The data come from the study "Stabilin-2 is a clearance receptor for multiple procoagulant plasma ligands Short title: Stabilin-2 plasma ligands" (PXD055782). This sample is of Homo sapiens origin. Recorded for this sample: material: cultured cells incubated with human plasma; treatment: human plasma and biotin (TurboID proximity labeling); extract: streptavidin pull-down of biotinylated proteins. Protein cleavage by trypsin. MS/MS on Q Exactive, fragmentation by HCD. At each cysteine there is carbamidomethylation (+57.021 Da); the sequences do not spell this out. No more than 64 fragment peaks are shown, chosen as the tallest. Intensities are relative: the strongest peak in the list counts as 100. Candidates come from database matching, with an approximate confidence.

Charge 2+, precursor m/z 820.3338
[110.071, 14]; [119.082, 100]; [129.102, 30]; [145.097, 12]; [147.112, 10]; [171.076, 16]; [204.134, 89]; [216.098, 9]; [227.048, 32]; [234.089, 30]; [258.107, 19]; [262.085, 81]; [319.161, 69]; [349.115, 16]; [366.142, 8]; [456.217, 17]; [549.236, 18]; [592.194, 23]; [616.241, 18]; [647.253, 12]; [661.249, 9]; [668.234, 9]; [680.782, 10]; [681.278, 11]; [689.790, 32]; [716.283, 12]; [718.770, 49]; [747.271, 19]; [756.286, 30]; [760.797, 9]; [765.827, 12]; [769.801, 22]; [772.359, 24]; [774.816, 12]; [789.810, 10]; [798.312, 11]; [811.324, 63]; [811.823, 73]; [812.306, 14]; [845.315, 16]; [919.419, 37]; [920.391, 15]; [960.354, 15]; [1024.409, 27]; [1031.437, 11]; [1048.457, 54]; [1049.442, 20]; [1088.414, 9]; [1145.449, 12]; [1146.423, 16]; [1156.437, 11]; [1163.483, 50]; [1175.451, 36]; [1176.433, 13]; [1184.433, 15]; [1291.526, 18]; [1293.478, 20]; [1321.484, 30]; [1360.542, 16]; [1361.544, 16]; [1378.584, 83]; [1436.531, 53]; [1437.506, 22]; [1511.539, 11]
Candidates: {"TCSQDEFRCHDGK": "confident, 99%"}
Modifications: only the fixed ones | Molecular formula: C64H98N22O25S2 | Calculated mass: 1638.6515 Da | Matched intensity: 68% | Backbone bonds with an ion: 12 of 12 | Organism: Homo sapiens | Precursor neutral mass: 1638.653 Da | Order not shown by the fragments: none
Fragment matches: 204.134 y(2); 1378.584 y(11); 262.085 b(2); 811.823 parent-NH3++; 319.161 y(3); 811.324 parent-H2O++; 1048.457 y(8); 1436.531 b(11); 1163.483 y(9); 718.770 b(11)++; 919.419 y(7); 689.790 y(11)++; 234.089 a(2); 129.102 y(1)-H2O; 1321.484 b(10); 1024.409 b(8); 772.359 y(6); 592.194 b(5); 769.801 y(12)++; 747.271 b(12)++; 1291.526 y(10); 616.241 y(5); 456.217 y(4); 1361.544 y(11)-NH3; 1360.542 y(11)-H2O; 349.115 b(3); 1184.433 b(9); 110.071 H immonium; 1031.437 y(8)-NH3; 1156.437 a(9); 681.278 y(11)-NH3++; 147.112 y(1); 680.782 y(11)-H2O++; 661.249 b(10)++; 760.797 y(12)-H2O++; 216.098 internal-SQ